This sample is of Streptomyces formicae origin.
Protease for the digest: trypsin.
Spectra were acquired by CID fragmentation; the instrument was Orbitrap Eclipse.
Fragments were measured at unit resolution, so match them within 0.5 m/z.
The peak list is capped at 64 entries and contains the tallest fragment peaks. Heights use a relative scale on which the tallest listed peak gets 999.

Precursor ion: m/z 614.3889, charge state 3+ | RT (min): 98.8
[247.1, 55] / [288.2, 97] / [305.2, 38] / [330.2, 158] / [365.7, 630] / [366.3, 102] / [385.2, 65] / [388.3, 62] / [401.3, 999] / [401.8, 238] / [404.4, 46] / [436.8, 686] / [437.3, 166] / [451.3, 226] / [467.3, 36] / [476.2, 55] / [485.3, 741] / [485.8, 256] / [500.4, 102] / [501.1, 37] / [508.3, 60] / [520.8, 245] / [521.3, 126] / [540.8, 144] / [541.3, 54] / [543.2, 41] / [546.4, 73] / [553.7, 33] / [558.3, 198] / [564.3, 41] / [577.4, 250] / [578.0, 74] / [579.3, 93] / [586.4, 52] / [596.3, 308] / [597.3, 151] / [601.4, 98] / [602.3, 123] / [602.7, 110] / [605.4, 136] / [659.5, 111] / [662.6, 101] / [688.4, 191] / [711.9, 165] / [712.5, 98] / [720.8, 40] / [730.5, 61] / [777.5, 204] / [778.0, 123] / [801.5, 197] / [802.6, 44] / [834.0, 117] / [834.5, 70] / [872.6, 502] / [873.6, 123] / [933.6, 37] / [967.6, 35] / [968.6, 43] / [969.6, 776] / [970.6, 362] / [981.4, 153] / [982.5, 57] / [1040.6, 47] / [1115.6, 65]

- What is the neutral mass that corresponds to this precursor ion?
  Using (m/z − 1.00728) × 3, the mass is 1840.145 Da.

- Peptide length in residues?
  The peptide has 15 residues.

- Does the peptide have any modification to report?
  Yes. What should be reported: a TMTpro tag on the N-terminus.

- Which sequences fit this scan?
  {"(tmtpro)-LQLAAAPALSTVLLR": "99%"}

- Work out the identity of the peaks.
  y2 = 288.2 | y3 = 401.3 | y4 = 500.4 | y5 = 601.4 | y6 = 688.4 | y8^2+ = 436.8 | b2 = 546.4 | b3 = 659.5 | b3^2+ = 330.2 | b4 = 730.5 | b4^2+ = 365.7 | b9^2+ = 577.4 | b13^2+ = 777.5 | b14^2+ = 834.0 | b11-H2O^2+ = 662.6 | y9^2+ or b7^2+ = 485.3 | y10^2+ or b8^2+ = 520.8 | y14^2+ or b4-H2O = 712.5 | b5 or y7 = 801.5 | y8 or b6 = 872.6 | y9 or b7 = 969.6

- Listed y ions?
  y2, y3, y4, y5, y6 and y8.